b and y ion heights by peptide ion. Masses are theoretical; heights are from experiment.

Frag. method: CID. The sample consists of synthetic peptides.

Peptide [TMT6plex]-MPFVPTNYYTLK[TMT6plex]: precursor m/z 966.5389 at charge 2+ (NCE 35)
361.21 300 b1
376.28 80 y1
458.26 20 b2
489.36 60 y2
590.41 100 y3
605.33 210 b3
614.84 30 y8^2
664.38 30 y9^2
704.40 500 b4
753.47 90 y4
786.44 110 y11^2
902.50 20 b6
916.53 60 y5
1016.54 20 b7
1030.58 30 y6
1131.62 20 y7
1179.61 40 b8
1228.68 999 y8
1327.75 70 y9
1342.67 40 b9
1443.72 20 b10
1474.81 30 y10
1556.80 50 b11
1571.87 589 y11

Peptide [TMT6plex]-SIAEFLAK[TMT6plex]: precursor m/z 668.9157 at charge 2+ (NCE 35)
317.20 390 b1
376.28 480 y1
430.29 430 b2
447.31 689 y2
501.32 450 b3
560.40 539 y3
630.37 889 b4
707.47 909 y4
777.43 759 b5
836.51 569 y5
890.52 679 b6
907.55 999 y6
961.56 460 b7
1020.63 390 y7

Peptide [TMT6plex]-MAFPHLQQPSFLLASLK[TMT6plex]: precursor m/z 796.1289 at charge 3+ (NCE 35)
361.21 20 b1
376.28 230 y1
407.22 240 b5^2
432.25 50 b2
463.76 110 b6^2
489.36 170 y2
527.79 420 b7^2
576.39 440 y3
579.32 310 b3
591.82 999 b8^2
602.88 80 y9^2
640.34 50 b9^2
647.43 549 y4
666.91 40 y10^2
676.37 80 b4
683.86 60 b10^2
730.94 30 y11^2
757.39 200 b11^2
760.51 420 y5
787.48 20 y12^2
813.43 509 b5
856.01 10 y13^2
870.48 559 b13^2
873.60 190 y6
904.54 50 y14^2
906.00 480 b14^2
926.51 130 b6
949.51 100 b15^2
1006.06 10 b16^2
1013.59 10 y16^2
1020.67 90 y7
1054.57 110 b7
1107.70 50 y8
1182.63 160 b8
1204.75 599 y9
1332.81 70 y10
1460.87 20 y11